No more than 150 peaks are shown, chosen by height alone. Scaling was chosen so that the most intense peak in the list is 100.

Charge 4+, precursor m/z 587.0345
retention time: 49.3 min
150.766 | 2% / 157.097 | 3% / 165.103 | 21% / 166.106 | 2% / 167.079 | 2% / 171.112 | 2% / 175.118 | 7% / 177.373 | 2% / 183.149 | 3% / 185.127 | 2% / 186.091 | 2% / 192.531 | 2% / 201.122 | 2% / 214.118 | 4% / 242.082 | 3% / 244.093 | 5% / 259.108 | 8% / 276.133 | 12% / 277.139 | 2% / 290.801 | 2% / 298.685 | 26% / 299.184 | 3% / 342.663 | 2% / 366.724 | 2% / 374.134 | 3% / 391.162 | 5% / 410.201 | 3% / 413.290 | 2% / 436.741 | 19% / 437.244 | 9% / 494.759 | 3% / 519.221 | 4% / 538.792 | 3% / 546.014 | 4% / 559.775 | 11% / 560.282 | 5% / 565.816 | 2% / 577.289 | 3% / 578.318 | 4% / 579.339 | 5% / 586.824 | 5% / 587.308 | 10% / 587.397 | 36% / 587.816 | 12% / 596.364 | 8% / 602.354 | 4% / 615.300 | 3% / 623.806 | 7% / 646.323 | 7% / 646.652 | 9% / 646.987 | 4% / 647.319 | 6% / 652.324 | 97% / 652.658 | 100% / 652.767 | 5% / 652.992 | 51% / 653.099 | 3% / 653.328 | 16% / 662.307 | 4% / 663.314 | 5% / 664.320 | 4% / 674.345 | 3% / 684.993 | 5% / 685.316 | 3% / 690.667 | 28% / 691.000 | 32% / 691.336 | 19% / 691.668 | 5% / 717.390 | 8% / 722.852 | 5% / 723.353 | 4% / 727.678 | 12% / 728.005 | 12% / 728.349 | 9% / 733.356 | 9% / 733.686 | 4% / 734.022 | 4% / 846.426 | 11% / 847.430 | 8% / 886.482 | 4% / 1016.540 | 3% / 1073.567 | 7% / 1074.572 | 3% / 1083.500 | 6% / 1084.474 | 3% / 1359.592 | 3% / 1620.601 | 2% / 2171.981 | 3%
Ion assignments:
y1 +R 175.118
y5 596.364
y5++ 298.685
y7++ +FE 436.741
y9++ +MD 559.775
y10++ +Q 623.806
y12++ +PT 722.852
y14+++ +RE 577.289
y16+++ +PQ 652.324
y17+++ +D 690.667
y18+++ +Q 733.356
b2 +FQ 276.133
b3 +D 391.162
y5-NH3 579.339
b2-NH3 259.108
b3-NH3 374.134
internal-QD 244.093
b2 isotope 277.139
y5++ isotope 299.184
y7++ isotope 437.244
y16+++ isotope 652.658
y16+++ 2nd isotope 652.992
y16+++ 3rd isotope 653.328
y17+++ isotope 691.000
y17+++ 2nd isotope 691.336
y17+++ 3rd isotope 691.668
y12++ isotope 723.353
y18+++ isotope 733.686
y18+++ 2nd isotope 734.022
What it could be:
* FQDPQREPTQMDFEPPRAR (confident)
PTMs: none
Elemental formula: C101H153N31O32S
Calculated monoisotopic mass: 2344.1019 Da
Cleavages seen: 10 of 18
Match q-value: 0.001
Protein: Carboxypeptidase Z (Cpz, Q8R4V4)
Location: 607-625
Observed mass: 2344.109 Da
Looks chimeric with: VGGLEDQLSVR/2 at m/z 586.82, with b2 157.097, b3 214.118, y6 717.390, y9 1016.540, y10 1073.567

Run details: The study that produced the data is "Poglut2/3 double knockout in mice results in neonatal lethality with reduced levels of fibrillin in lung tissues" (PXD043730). Organism of origin: Mus musculus. Proteins were subjected to digestion with trypsin. Instrument = Q Exactive; fragmentation = HCD.